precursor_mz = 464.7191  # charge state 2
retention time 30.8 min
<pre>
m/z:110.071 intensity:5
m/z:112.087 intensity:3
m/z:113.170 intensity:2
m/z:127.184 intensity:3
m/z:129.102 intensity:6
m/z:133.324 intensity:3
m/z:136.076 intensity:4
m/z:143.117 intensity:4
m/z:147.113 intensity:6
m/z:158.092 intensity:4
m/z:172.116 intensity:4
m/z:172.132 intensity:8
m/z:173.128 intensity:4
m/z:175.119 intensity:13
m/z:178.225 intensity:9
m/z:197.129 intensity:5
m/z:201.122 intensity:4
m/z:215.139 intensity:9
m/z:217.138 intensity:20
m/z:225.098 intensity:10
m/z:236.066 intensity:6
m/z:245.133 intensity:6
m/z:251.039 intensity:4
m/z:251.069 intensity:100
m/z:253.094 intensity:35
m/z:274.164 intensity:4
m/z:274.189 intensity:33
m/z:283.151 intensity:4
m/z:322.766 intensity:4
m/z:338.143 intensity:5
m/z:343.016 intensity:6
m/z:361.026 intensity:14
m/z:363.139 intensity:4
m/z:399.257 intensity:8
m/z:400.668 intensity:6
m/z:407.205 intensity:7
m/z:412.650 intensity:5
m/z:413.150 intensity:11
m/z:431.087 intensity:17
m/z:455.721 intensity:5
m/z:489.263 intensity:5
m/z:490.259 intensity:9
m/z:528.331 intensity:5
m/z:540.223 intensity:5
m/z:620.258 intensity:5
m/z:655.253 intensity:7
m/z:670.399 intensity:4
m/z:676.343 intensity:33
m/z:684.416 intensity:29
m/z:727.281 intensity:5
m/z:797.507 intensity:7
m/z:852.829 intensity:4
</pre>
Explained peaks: 175.119 [y1 +R]; 274.189 [y2 +V]; 490.259 [y4 +TD]; 676.343 [y5 +W]; 407.205 [y6(2+) +H]; 253.094 [b2 +DH]; 540.223 [b4 +WT]; 655.253 [b5 +D]; 158.092 [y1-NH3]; 225.098 [a2]; 455.721 [precursor-H2O(2+)]; 110.071 [imm(H)]; 112.087 [imm(R-NH3)]
Rank 1: DHWTDVR, 99%
Formula: C40H57N13O13 | Calculated mass: 927.4199 Da | Error: +4.1 ppm | Cleavages seen: 6 of 6 | From protein: LOC72520 protein (LOC72520, Q811J2) | Residues: 63-69

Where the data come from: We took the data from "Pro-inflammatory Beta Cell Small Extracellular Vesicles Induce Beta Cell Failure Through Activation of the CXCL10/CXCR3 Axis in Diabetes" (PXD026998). Sample from Mus musculus. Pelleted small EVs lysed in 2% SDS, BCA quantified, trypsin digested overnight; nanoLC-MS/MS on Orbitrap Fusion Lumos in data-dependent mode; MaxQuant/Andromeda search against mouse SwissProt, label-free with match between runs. Recorded for this sample: strain: MIN6; material: small extracellular vesicles from beta cells. Enzyme: trypsin. The fragmentation method was HCD, and the measurements were made on Orbitrap Fusion Lumos.